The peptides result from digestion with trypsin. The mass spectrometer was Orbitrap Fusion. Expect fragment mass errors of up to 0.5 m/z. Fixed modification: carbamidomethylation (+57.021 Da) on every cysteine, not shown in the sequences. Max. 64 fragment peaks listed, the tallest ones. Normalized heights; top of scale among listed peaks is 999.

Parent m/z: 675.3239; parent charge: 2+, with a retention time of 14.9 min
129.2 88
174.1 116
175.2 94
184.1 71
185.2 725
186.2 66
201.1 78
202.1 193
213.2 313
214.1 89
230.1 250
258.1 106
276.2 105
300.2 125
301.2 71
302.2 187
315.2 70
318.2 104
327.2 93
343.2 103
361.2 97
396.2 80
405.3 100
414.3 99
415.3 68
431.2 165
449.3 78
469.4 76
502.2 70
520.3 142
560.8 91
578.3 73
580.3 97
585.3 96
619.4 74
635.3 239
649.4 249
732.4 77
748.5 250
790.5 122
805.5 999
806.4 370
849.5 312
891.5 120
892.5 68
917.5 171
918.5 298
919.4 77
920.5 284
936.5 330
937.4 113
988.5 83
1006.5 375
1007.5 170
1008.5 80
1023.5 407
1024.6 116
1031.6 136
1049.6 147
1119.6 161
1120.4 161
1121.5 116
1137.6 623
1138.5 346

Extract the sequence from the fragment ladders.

Precursor record: m/z 675.3239 | charge 2+ | neutral mass 1348.633 Da.

Starting from water plus a proton (19.018), the y series reads from the C-terminus:
y1 175.2: +156.2 = R
y2 276.2: +101.0 = T
y3 405.3: +129.1 = E
y4 520.3: +115.0 = D
y5 635.3: +115.0 = D
y6 748.5: +113.2 = L/I
y7 805.5: +57.0 = G
y8 936.5: +131.0 = M
y9 1023.5: +87.0 = S
y10 1137.6: +114.1 = N
Remaining mass between the last y ion and MH+: 212.0 = possibly D + P, or L/I + V (order not shown)

Here is the b series, read from the N-terminus and starting from a proton (1.007):
b2 213.2: +212.2 = possibly D + P, or L/I + V (order not shown)
b3 327.2: +114.0 = N
b4 414.3: +87.1 = S

Reading, N- to C-terminus: [gap 212.2]NSMGLDDETR (unresolved stretches are given as masses). I and L are not distinguished.

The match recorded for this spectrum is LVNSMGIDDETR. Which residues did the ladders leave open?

212.2: LV, 212.152 by calculation
Total: 1348.629 Da calculated, 1348.633 Da from the precursor.

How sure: firm
Peak annotations: 175.2 -> y1, 185.2 -> a2, 213.2 -> b2, 258.1 -> y2-18, 276.2 -> y2, 327.2 -> b3, 396.2 -> b4-18, 405.3 -> y3, 414.3 -> b4, 502.2 -> y4-18, 520.3 -> y4, 585.3 -> b6-17, 635.3 -> y5, 748.5 -> y6, 805.5 -> y7, 806.4 -> y7 isotope, 917.5 -> a9, 936.5 -> y8, 937.4 -> y8 isotope, 1006.5 -> y9-17, 1007.5 -> y9-17 isotope, 1023.5 -> y9, 1024.6 -> y9 isotope, 1137.6 -> y10, 1138.5 -> y10 isotope